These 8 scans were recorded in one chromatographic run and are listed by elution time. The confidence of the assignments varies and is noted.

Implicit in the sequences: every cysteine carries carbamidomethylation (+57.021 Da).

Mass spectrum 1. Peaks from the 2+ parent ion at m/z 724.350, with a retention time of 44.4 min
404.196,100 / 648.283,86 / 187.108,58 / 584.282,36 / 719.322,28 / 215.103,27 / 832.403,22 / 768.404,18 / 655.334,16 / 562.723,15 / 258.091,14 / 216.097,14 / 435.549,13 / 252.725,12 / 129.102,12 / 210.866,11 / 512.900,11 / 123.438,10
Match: DVTNSVLAPM(+15.99)PCK (prob. 0.90)
PTMs: oxidation on M10
Molecular formula: C60H102N16O21S2
Explained intensity: 83%
Protein's organism: Aspergillus fumigatus
Peaks accounted for:
404.196,100 "y3" / 648.283,86 "y5" / 187.108,58 "a2" / 584.282,36 "y5-64" / 719.322,28 "y6" / 215.103,27 "b2" / 832.403,22 "y7" / 768.404,18 "y7-64" / 655.334,16 "?" / 562.723,15 "?" / 258.091,14 "internal PC" / 216.097,14 "internal TN" / 435.549,13 "?" / 252.725,12 "?" / 129.102,12 "y1-18" / 210.866,11 "?" / 512.900,11 "?" / 123.438,10 "?"

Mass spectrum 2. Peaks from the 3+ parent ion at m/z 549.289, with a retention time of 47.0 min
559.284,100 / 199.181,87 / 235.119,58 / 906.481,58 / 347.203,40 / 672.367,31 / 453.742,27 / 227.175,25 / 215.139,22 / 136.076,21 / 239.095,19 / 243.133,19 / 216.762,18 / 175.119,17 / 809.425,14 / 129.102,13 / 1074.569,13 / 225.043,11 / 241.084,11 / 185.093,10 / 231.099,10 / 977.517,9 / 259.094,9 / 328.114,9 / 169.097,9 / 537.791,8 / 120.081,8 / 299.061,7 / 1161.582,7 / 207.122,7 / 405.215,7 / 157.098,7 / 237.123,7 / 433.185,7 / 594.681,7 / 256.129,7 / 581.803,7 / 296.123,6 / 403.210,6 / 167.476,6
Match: ILEESPAPHLPDATR (prob. 0.99)
PTMs: none
Molecular formula: C72H116N20O24
Explained intensity: 80%
Protein's organism: Aspergillus fumigatus
Peaks accounted for:
559.284,100 "y5" / 199.181,87 "a2" / 235.119,58 "internal PH" / 906.481,58 "y8" / 347.203,40 "y3" / 672.367,31 "y6" / 453.742,27 "y8^2+" / 227.175,25 "b2" / 215.139,22 "internal LE-28" / 136.076,21 "?" / 239.095,19 "?" / 243.133,19 "internal LE" / 216.762,18 "?" / 175.119,17 "y1" / 809.425,14 "y7" / 129.102,13 "?" / 1074.569,13 "y10" / 225.043,11 "?" / 241.084,11 "internal EE-18" / 185.093,10 "internal SP" / 231.099,10 "internal EE-28" / 977.517,9 "y9" / 259.094,9 "internal EE" / 328.114,9 "?" / 169.097,9 "internal PA" / 537.791,8 "y10^2+" / 120.081,8 "?" / 299.061,7 "?" / 1161.582,7 "?" / 207.122,7 "internal PH-28" / 405.215,7 "y7^2+" / 157.098,7 "internal SP-28" / 237.123,7 "?" / 433.185,7 "?" / 594.681,7 "?" / 256.129,7 "internal SPA" / 581.803,7 "?" / 296.123,6 "?" / 403.210,6 "internal PAPH" / 167.476,6 "?"

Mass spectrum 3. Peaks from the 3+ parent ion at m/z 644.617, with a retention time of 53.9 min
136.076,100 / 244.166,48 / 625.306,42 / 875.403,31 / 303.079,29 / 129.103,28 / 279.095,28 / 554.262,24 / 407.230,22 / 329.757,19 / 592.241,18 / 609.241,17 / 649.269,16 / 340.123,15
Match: YGSATEYDVASYAM(+15.99)YPK (prob. 0.90)
PTMs: oxidation on M14
Molecular formula: C87H122N18O30S
Explained intensity: 78%
Protein's organism: Aspergillus fumigatus
Peaks accounted for:
136.076,100 "imm Y" / 244.166,48 "y2" / 625.306,42 "y5" / 875.403,31 "y7" / 303.079,29 "?" / 129.103,28 "y1-18" / 279.095,28 "internal YD" / 554.262,24 "y4" / 407.230,22 "y3" / 329.757,19 "?" / 592.241,18 "?" / 609.241,17 "b6" / 649.269,16 "?" / 340.123,15 "?"

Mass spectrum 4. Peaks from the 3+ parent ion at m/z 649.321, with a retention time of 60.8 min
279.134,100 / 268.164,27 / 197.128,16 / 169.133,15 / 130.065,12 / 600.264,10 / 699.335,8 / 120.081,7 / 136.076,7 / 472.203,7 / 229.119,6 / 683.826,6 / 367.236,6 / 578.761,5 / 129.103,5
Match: LDDQQVSGATGTQPVAVPY (prob. 0.90)
PTMs: none
Molecular formula: C84H132N22O31
Explained intensity: 85%
Protein's organism: Aspergillus fumigatus
Peaks accounted for:
279.134,100 "y2" / 268.164,27 "internal PVA" / 197.128,16 "internal PV" / 169.133,15 "internal PV-28" / 130.065,12 "?" / 600.264,10 "b5" / 699.335,8 "b6" / 120.081,7 "?" / 136.076,7 "imm Y" / 472.203,7 "b4" / 229.119,6 "b2" / 683.826,6 "?" / 367.236,6 "internal PVAV" / 578.761,5 "?" / 129.103,5 "?"

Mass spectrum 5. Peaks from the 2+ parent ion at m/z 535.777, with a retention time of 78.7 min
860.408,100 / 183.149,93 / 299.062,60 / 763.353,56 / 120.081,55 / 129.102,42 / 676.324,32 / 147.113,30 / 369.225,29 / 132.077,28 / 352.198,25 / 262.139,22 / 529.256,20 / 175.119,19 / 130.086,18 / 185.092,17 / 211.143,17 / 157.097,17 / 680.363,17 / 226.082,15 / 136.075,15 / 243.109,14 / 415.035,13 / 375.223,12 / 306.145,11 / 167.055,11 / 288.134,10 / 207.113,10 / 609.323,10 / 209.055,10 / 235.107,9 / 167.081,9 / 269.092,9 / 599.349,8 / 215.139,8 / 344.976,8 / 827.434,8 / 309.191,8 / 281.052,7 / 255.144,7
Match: unassigned

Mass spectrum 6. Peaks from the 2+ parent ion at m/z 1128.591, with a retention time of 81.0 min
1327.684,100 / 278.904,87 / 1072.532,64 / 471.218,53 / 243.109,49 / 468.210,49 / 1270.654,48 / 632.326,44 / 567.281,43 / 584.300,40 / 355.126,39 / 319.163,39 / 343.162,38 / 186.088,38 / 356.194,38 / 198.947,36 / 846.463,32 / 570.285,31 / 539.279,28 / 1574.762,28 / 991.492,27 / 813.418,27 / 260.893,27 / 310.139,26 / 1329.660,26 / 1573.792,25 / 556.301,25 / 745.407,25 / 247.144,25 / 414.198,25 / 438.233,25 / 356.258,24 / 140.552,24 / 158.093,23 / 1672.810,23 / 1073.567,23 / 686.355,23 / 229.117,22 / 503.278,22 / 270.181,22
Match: VENAGIVFVGPTPETIEALGDK (prob. 0.99)
PTMs: none
Molecular formula: C101H162N24O34
Explained intensity: 60%
Protein's organism: Aspergillus fumigatus
Peaks accounted for:
1327.684,100 "y13" / 278.904,87 "?" / 1072.532,64 "y10" / 471.218,53 "b5" / 243.109,49 "internal NAG" / 468.210,49 "?" / 1270.654,48 "y12" / 632.326,44 "y6" / 567.281,43 "b6-17" / 584.300,40 "b6" / 355.126,39 "?" / 319.163,39 "y3" / 343.162,38 "b3" / 186.088,38 "internal NA" / 356.194,38 "internal NAGI" / 198.947,36 "?" / 846.463,32 "y8" / 570.285,31 "?" / 539.279,28 "?" / 1574.762,28 "?" / 991.492,27 "?" / 813.418,27 "b8-17" / 260.893,27 "?" / 310.139,26 "?" / 1329.660,26 "?" / 1573.792,25 "y15" / 556.301,25 "?" / 745.407,25 "y7" / 247.144,25 "internal VF" / 414.198,25 "b4" / 438.233,25 "?" / 356.258,24 "?" / 140.552,24 "?" / 158.093,23 "internal NA-28" / 1672.810,23 "?" / 1073.567,23 "?" / 686.355,23 "?" / 229.117,22 "b2" / 503.278,22 "y5" / 270.181,22 "internal GIV"

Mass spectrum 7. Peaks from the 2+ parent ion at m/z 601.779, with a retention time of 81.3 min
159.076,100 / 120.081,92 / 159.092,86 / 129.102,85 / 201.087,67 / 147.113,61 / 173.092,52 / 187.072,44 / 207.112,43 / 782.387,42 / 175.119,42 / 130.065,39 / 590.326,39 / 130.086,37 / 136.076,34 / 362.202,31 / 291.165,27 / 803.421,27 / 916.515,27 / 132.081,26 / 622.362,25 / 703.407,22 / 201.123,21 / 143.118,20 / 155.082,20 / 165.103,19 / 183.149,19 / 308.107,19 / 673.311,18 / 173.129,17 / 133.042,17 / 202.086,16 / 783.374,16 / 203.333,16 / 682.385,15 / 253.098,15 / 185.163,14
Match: DASFCFLAGSK (prob. 0.90)
PTMs: only the fixed ones
Molecular formula: C53H79N13O17S
Explained intensity: 43%
Protein's organism: Aspergillus fumigatus
Peaks accounted for:
159.076,100 "a2" / 120.081,92 "imm F" / 159.092,86 "?" / 129.102,85 "y1-18" / 201.087,67 "?" / 147.113,61 "y1" / 173.092,52 "?" / 187.072,44 "b2" / 207.112,43 "?" / 782.387,42 "y7" / 175.119,42 "?" / 130.065,39 "?" / 590.326,39 "?" / 130.086,37 "y1-17" / 136.076,34 "?" / 362.202,31 "y4" / 291.165,27 "y3" / 803.421,27 "?" / 916.515,27 "?" / 132.081,26 "?" / 622.362,25 "y6" / 703.407,22 "?" / 201.123,21 "?" / 143.118,20 "?" / 155.082,20 "?" / 165.103,19 "?" / 183.149,19 "?" / 308.107,19 "?" / 673.311,18 "?" / 173.129,17 "?" / 133.042,17 "imm C(cam)" / 202.086,16 "?" / 783.374,16 "?" / 203.333,16 "?" / 682.385,15 "?" / 253.098,15 "?" / 185.163,14 "?"

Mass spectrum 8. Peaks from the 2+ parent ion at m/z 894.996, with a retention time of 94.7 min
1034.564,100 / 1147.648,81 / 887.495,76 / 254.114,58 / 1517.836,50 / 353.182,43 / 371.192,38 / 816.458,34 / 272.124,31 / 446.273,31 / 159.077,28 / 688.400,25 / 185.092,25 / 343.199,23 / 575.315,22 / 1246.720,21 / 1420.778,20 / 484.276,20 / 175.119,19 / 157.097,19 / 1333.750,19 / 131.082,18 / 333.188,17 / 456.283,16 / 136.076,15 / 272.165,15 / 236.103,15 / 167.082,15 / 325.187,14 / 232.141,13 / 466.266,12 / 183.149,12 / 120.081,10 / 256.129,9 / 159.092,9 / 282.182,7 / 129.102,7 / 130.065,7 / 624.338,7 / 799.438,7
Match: SALPSSVLFAQLELTGR (prob. 0.99)
PTMs: none
Molecular formula: C80H133N21O25
Explained intensity: 85%
Protein's organism: Aspergillus fumigatus
Peaks accounted for:
1034.564,100 "y9" / 1147.648,81 "y10" / 887.495,76 "y8" / 254.114,58 "internal PSS-18" / 1517.836,50 "y14" / 353.182,43 "internal QLE-18" / 371.192,38 "internal QLE" / 816.458,34 "y7" / 272.124,31 "internal PSS" / 446.273,31 "y4" / 159.077,28 "b2" / 688.400,25 "y6" / 185.092,25 "internal PS" / 343.199,23 "?" / 575.315,22 "y5" / 1246.720,21 "y11" / 1420.778,20 "y13" / 484.276,20 "internal QLEL" / 175.119,19 "y1" / 157.097,19 "internal PS-28" / 1333.750,19 "y12" / 131.082,18 "a2" / 333.188,17 "y3" / 456.283,16 "?" / 136.076,15 "?" / 272.165,15 "?" / 236.103,15 "?" / 167.082,15 "internal PS-18" / 325.187,14 "?" / 232.141,13 "y2" / 466.266,12 "?" / 183.149,12 "?" / 120.081,10 "imm F" / 256.129,9 "?" / 159.092,9 "?" / 282.182,7 "internal ALP" / 129.102,7 "?" / 130.065,7 "?" / 624.338,7 "b7-18" / 799.438,7 "y7-17"

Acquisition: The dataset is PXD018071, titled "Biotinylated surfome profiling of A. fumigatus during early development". The sample comes from Aspergillus fumigatus CEA10. Surface biotinylation, bead disruption, PBS then SDS extraction, streptavidin enrichment, trypsin/Lys-C digestion, nanoLC Q Exactive HF data-dependent MS2 (Top15), two analytical replicates. Recorded for this sample: strain: CEA10; extract: SDS buffer extract. Protein cleavage by trypsin. Instrument used: Q Exactive HF.